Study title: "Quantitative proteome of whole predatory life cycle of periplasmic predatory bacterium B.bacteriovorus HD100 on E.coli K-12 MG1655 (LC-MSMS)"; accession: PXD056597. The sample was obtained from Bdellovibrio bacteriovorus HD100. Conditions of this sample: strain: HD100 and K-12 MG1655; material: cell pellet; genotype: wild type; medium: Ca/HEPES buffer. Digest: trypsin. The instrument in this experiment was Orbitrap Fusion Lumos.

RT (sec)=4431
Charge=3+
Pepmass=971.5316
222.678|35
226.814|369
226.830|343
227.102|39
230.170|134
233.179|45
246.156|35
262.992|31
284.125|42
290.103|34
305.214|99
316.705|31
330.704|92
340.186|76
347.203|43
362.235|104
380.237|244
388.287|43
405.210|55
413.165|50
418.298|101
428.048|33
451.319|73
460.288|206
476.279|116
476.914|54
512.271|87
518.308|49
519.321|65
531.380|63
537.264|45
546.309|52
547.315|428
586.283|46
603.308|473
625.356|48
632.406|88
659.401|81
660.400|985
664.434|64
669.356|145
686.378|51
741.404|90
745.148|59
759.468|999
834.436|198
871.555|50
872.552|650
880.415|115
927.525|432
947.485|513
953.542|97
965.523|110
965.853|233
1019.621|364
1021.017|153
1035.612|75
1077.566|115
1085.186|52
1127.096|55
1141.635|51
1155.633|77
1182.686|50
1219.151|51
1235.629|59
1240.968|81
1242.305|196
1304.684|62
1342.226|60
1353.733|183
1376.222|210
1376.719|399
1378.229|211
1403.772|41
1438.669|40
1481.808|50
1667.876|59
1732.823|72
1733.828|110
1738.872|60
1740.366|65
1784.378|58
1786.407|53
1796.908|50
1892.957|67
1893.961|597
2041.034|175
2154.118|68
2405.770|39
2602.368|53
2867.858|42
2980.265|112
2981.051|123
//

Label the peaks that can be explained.
405.210 y3; 603.308 y5; 1035.612 y6; 518.308 y6^2; 1182.686 y7; 1353.733 y9; 1481.808 y10; 741.404 y10^2; 1667.876 y12; 834.436 y12^2; 1796.908 y13; 1893.961 y14; 947.485 y14^2; 2041.034 y15; 1021.017 y15^2; 2154.118 y16; 1077.566 y16^2; 1127.096 y17^2; 1219.151 y19^2; 362.235 b1; 476.279 b2; 547.315 b3; 660.400 b4; 759.468 b5; 872.552 b6; 1019.621 b7; 1155.633 b16^2; 586.283 y5-NH3; 519.321 a3; 632.406 a4; 965.523 parent-H2O^3; 965.853 parent-NH3^3; 227.102 int PE; 284.125 int PEG; 413.165 int PEGE; 305.214 cleaved tag

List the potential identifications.
(+304.21)-GNAIVLFPEGEQGNFK(+304.21)PTTER, confident

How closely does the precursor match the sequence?
That is an error of +1.4 ppm, since the calculated m/z is 971.5302.

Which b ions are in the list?
b1, b2, b3, b4, b5, b6, b7 and b16.

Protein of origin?
Phospholipid/glycerol acyltransferase domain-containing protein (Bd2719, Q6MJQ1), residues 123 to 143.

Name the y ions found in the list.
y3, y5, y6, y7, y9, y10, y12, y13, y14, y15, y16, y17 and y19.